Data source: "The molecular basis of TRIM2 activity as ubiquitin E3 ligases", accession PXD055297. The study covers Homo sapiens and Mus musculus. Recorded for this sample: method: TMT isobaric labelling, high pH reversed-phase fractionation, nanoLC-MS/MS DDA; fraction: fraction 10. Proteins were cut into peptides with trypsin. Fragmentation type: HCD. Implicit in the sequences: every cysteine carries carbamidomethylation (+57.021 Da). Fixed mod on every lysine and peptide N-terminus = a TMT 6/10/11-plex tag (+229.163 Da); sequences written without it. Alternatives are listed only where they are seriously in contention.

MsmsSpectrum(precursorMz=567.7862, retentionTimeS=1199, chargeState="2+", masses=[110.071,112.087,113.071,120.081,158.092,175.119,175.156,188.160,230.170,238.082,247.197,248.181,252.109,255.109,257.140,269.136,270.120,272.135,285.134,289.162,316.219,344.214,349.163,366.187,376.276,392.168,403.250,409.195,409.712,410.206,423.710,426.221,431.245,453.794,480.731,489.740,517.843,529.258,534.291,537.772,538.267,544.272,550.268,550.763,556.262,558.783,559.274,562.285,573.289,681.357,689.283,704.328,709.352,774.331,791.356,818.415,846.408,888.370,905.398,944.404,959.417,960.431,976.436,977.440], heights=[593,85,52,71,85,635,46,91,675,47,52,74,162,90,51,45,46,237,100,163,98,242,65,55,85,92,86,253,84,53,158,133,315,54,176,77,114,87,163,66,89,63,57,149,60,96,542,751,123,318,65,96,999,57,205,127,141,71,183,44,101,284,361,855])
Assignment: NSMFHNR [very high]
Modifications: only the fixed ones | Theoretical neutral mass: 1133.5603 Da | Precursor mass error: -2.2 ppm | Share of listed intensity explained: 69% | Observed mass: 1133.558 Da | Residues the ladder does not order: none
Ions assigned:
110.071  H immonium
112.087  R-NH3 immonium
120.081  F immonium
158.092  y1-NH3
175.119  y1
230.170  cleaved tag
252.109  HN internal
257.140  FH-CO internal
272.135  y2-NH3
285.134  FH internal
289.162  y2
316.219  a1
344.214  b1
403.250  a2
409.195  y3-NH3
423.710  b5++
426.221  y3
431.245  b2
480.731  b6++
534.291  a3
544.272  b3-H2O
556.262  y4-NH3
558.783  precursor-H2O++
559.274  precursor-NH3++
562.285  b3
573.289  y4
681.357  a4
704.328  y5
709.352  b4
774.331  y6-NH3
791.356  y6
818.415  a5
846.408  b5